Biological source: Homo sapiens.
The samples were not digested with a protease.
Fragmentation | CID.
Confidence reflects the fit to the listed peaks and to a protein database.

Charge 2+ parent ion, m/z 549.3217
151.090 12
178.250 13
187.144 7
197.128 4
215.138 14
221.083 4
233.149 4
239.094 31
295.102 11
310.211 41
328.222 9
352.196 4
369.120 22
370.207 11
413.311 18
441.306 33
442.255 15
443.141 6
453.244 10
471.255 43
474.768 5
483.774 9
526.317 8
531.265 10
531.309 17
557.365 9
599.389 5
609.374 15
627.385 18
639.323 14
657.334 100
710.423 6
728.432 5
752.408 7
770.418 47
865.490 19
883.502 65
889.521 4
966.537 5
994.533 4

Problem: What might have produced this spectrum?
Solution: LTLLWTHTL
ID confidence: 99%

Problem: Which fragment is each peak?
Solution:
187.144 → a2
197.128 → b2-H2O
215.138 → b2
233.149 → y2
310.211 → b3-H2O
328.222 → b3
352.196 → y3-H2O
370.207 → y3
413.311 → a4
441.306 → b4
442.255 → y7++
453.244 → y4-H2O
471.255 → y4
474.768 → b8-H2O++
483.774 → b8++
599.389 → a5
609.374 → b5-H2O
627.385 → b5
639.323 → y5-H2O
657.334 → y5
710.423 → b6-H2O
728.432 → b6
752.408 → y6-H2O
770.418 → y6
865.490 → b7
883.502 → y7
966.537 → b8

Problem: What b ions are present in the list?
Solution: b2, b3, b4, b5, b6, b7 and b8.

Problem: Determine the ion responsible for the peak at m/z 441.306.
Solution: The peak at m/z 441.306 comes from b4, that is, the first 4 residues (LTLL), charge 1+.

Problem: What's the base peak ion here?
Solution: That peak, m/z 657.334, is y5: the last 5 residues (WTHTL), charge 1+.

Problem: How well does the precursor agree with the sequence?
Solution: +0.7 ppm, based on a calculated m/z of 549.3213.